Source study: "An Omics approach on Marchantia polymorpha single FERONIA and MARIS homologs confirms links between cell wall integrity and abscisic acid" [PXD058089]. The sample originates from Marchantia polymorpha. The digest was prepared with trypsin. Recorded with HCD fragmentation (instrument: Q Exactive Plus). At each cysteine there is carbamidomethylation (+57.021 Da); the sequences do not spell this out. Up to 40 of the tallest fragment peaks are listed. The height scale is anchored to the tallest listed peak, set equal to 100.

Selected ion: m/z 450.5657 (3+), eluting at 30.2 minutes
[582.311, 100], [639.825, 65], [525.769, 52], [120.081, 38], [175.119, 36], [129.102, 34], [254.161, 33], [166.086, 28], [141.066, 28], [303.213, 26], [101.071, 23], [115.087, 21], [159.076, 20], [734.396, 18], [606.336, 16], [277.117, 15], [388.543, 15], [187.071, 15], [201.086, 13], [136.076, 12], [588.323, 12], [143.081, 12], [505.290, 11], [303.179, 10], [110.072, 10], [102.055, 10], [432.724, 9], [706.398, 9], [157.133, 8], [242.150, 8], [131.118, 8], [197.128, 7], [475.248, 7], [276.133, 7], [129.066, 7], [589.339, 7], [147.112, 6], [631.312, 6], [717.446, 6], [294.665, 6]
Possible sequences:
- ADLGREEFEKR: confident, 99%
PTMs: none; Chemical formula: C57H92N18O20; Theoretical neutral mass: 1348.6735 Da; Mass error: +1.3 ppm; Matched intensity: 51%; Bond coverage: 5 of 10; Protein: valine--tRNA ligase (AXG93_723s1110, A0A176VBH3); Protein's organism: Marchantia polymorpha
Ions assigned:
[582.311, 100] [y9 2+], [639.825, 65] [y10 2+], [525.769, 52] [y8 2+], [120.081, 38] [immonium F], [175.119, 36] [y1], [129.102, 34] [none], [254.161, 33] [none], [166.086, 28] [none], [141.066, 28] [none], [303.213, 26] [y2], [101.071, 23] [none], [115.087, 21] [none], [159.076, 20] [a2], [734.396, 18] [none], [606.336, 16] [none], [277.117, 15] [EF internal], [388.543, 15] [y9 3+], [187.071, 15] [b2], [201.086, 13] [none], [136.076, 12] [none], [588.323, 12] [none], [143.081, 12] [none], [505.290, 11] [none], [303.179, 10] [none], [110.072, 10] [none], [102.055, 10] [immonium E], [432.724, 9] [none], [706.398, 9] [none], [157.133, 8] [none], [242.150, 8] [none], [131.118, 8] [none], [197.128, 7] [none], [475.248, 7] [none], [276.133, 7] [none], [129.066, 7] [none], [589.339, 7] [none], [147.112, 6] [none], [631.312, 6] [y10-NH3 2+], [717.446, 6] [none], [294.665, 6] [none]